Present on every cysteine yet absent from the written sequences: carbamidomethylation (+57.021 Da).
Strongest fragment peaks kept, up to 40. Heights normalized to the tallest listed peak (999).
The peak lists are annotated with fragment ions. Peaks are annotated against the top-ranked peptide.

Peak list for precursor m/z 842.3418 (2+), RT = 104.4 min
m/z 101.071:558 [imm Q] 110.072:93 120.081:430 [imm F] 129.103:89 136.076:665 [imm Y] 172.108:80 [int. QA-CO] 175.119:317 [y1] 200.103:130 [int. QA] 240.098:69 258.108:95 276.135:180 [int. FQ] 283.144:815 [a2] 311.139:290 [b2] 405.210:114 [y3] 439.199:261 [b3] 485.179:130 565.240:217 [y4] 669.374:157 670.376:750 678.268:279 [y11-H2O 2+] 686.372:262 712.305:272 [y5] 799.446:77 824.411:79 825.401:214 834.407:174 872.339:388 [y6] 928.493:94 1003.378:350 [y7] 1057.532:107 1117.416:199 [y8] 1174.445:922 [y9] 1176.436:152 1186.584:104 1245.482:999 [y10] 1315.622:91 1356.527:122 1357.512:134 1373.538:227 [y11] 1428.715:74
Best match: YFQAGNMCFCTER (almost certain, 99%)
Chemical formula: C71H102N20O22S3; Monoisotopic mass: 1682.6640 Da; Intensity explained: 72%; Bond coverage: 10 of 12; Taxon: Gallus gallus; Stretches of unproven order: Y1-F2, T11-E12

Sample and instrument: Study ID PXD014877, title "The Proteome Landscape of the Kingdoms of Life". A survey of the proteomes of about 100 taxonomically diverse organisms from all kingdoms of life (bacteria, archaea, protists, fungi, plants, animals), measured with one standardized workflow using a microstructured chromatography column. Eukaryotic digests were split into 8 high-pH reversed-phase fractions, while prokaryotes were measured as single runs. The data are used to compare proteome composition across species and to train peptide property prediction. Conditions of this sample: organism: Gallus gallus; fraction: high-pH fraction 7. Protein cleavage by trypsin. These are HCD spectra acquired on Q Exactive.